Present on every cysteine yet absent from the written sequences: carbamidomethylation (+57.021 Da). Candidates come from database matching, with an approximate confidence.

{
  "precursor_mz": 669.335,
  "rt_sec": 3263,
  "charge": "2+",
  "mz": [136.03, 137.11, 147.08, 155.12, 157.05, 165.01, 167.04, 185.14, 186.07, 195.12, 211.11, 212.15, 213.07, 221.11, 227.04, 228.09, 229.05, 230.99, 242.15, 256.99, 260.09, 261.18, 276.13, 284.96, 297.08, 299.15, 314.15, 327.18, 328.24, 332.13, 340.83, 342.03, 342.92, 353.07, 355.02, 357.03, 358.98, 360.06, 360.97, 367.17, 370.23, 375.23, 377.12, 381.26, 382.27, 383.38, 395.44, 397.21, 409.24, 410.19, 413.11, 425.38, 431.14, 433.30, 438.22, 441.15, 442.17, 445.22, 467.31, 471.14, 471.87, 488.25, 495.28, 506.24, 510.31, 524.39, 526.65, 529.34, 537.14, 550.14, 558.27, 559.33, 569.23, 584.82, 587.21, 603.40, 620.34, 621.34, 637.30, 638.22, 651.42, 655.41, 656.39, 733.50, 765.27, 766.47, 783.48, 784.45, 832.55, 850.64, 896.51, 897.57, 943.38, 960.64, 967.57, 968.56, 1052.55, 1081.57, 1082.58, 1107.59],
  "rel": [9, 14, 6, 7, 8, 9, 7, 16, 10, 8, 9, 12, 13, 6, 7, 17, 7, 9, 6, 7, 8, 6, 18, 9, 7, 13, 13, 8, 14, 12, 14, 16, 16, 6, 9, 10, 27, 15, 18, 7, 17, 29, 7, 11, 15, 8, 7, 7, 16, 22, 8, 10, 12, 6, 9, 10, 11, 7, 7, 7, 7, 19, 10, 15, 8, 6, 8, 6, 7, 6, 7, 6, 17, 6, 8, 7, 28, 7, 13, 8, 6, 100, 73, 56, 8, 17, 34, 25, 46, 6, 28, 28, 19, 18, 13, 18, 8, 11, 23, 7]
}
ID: ETFQVLNMYGK(+8) - very high
Chemical formula: C54[13C]6H92N12[15N]2O18S | Share of listed intensity explained: 19% | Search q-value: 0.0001 | Protein match: Transcription elongation factor SPT5 (SUPT5H, O00267) | Protein positions: 556-566 | Order not shown by the fragments: E1-T2, N7-M8
Explained peaks: 733.50 y6 | 832.55 y7 | 375.23 y3 | 620.34 y5 | 488.25 b4-H2O or y4-H2O | 960.64 y8 | 506.24 b4 or y4 | 212.15 y2 | 136.03 imm. Y | 195.12 y2-NH3 | 621.34 y5 M+1 | 603.40 y5-NH3 | 1107.59 y9 | 155.12 y1

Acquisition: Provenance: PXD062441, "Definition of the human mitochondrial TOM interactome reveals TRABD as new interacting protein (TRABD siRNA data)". The sample was taken from Homo sapiens. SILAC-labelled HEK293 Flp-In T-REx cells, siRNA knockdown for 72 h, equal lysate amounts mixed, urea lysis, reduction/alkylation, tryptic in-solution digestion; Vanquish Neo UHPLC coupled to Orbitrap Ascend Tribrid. Recorded for this sample: strain: HEK293 Flp-In T-REx; material: whole cell lysate; medium: SILAC DMEM high glucose with 10% dialyzed FBS; time: 72 h after siRNA transfection; silac mix: TRABD siRNA versus non-targeting siRNA. Proteolysis: trypsin. Instrument: Orbitrap Ascend (fragmentation by HCD). Fragments were measured at unit resolution, so match them within 0.5 m/z.